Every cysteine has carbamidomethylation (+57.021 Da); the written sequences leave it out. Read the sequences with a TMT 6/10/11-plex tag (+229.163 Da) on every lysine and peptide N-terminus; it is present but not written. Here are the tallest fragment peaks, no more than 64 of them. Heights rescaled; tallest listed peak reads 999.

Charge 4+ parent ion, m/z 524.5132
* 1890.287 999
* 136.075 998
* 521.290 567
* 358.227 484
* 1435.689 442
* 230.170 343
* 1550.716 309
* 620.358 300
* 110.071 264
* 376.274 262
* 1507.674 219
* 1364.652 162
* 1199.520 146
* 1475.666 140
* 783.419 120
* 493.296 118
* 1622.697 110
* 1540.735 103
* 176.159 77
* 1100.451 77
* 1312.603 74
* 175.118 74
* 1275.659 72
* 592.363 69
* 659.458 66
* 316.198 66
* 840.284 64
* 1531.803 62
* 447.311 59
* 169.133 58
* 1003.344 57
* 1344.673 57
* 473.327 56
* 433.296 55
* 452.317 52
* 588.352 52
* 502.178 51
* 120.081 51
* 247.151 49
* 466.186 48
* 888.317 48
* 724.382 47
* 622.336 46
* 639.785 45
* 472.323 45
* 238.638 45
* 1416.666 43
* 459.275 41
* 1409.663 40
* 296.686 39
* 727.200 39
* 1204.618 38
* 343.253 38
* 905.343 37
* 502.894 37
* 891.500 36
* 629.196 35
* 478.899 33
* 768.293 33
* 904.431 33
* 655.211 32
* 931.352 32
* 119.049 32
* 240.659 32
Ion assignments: y1 (376.274), y2 (473.327), y3 (588.352), y7 (1100.451), y8 (1199.520), y9 (1312.603), y10 (1475.666), b1 (358.227), b2 (521.290), b3 (620.358), b4 (783.419), b10 (1507.674), b11 (1622.697), a2 (493.296), a3 (592.363), Y immonium (136.075), tag ion (230.170)
Suggested sequence: QYVYLVAQCDDPK + a potassium ion in place of a proton (+37.956 Da) (site open) 0.90
Neutral mass: 2094.024 Da

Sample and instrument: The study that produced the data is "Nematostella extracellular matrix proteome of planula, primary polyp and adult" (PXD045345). Source organism: Nematostella vectensis. Experimental condition: material: decellularized mesoglea (extracellular matrix). Digestion: trypsin. Spectra from Q Exactive.